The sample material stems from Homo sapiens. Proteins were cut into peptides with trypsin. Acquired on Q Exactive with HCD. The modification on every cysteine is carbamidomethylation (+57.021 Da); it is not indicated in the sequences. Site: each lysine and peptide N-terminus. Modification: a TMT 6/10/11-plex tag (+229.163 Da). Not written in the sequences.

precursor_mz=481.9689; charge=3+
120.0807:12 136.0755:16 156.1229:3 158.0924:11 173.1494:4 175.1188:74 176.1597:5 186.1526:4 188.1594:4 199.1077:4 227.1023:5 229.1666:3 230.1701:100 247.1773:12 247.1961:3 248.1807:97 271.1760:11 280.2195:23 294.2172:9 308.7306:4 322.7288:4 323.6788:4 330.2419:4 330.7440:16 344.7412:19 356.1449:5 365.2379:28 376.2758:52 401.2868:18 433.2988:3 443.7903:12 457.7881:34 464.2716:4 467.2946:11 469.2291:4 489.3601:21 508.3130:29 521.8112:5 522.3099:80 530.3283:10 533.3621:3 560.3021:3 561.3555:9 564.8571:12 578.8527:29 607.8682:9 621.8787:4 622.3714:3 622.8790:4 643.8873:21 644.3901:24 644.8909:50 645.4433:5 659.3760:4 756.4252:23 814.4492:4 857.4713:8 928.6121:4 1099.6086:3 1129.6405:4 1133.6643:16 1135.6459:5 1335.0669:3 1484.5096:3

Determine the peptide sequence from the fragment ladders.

The precursor sits at m/z 481.9689 with charge 3+, so the neutral mass is 1442.885 Da.

The y ladder begins at 19.018 (water plus a proton) and is read from the C-terminus:
y1 175.1188: +156.1010 = R
y3 401.2868: +226.1680 = a mass that would fit L/I + L/I
y4 530.3283: +129.0415 = E
y5 659.3760: +129.0477 = E
y6 756.4252: +97.0492 = P
y7 857.4713: +101.0461 = T
Step from the last y ion to MH+: 586.42 = K(+229.16) with the terminal +229.16

Combined: KTPEE{226.1680}R. These steps give only the mass of each gap.

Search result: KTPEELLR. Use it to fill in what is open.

- LL: calculated 226.168, observed 226.1680
Peptide mass: 1442.886 Da (calculated).

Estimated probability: 99%
Fragment annotation: 175.1188 (y_1+); 401.2868 (y_3+); 530.3283 (y_4+); 659.3760 (y_5+); 756.4252 (y_6+); 857.4713 (y_7+); 294.2172 (b_1++); 344.7412 (b_2++); 457.7881 (b_4++); 522.3099 (b_5++); 578.8527 (b_6++); 158.0924 (y_1-NH3+); 271.1760 (y_2-NH3+); 356.1449 (PEE internal); 469.2291 (PEEL internal); 230.1701 (tag ion)